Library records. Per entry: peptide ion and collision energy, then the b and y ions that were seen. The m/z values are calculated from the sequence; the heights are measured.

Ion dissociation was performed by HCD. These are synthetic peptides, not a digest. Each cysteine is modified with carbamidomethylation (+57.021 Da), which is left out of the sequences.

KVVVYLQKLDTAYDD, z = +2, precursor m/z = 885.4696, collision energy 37
134.045 15 y1
228.171 57 b2
249.072 66 y2
327.239 100 b3
412.135 26 y3
426.307 58 b4
589.371 36 b5
702.455 41 b6
830.513 32 b7
940.426 36 y8
958.608 8 b8
1068.484 11 y9
1181.568 13 y10
1186.719 13 b10
1344.632 9 y11
1358.804 8 b12

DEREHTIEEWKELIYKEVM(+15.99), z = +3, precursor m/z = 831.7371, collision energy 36
166.053 100 y1
201.093 3 b3^2
245.077 6 b2
265.122 37 y2
334.143 23 b5^2
343.165 4 y5^2
384.667 41 b6^2
401.178 13 b3
441.209 9 b7^2
505.731 22 b8^2
522.259 18 y4
530.221 16 b4
570.252 22 b9^2
663.291 6 b10^2
667.279 23 b5
685.323 12 y5
791.860 10 b12^2
798.407 3 y6

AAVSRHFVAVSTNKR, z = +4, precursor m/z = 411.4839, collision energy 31
143.081 26 b2
175.119 27 y1
209.132 3 y3^2
242.150 2 b3
243.145 2 b5^2
259.656 6 y4^2
290.164 1 b8^3
303.172 23 y5^2
303.214 15 y2
311.675 9 b6^2
329.182 1 b4
341.198 2 y9^3
352.706 18 y6^2
386.884 1 y10^3
388.225 26 y7^2
417.257 28 y3
434.743 56 b8^2
437.759 12 y8^2
438.918 1 y11^3
467.928 25 y12^3
470.262 41 b9^2
485.283 8 b5
500.951 39 y13^3
511.293 5 y9^2
518.305 28 y4
519.796 6 b10^2
524.630 24 y14^3
563.312 1 b11^2
579.823 3 y10^2
605.337 100 y5
622.342 18 b6
657.873 1 y11^2
701.389 15 y12^2
704.405 39 y6
750.923 1 y13^2
775.442 58 y7
868.479 6 b8
874.510 8 y8
939.516 2 b9
1021.579 1 y9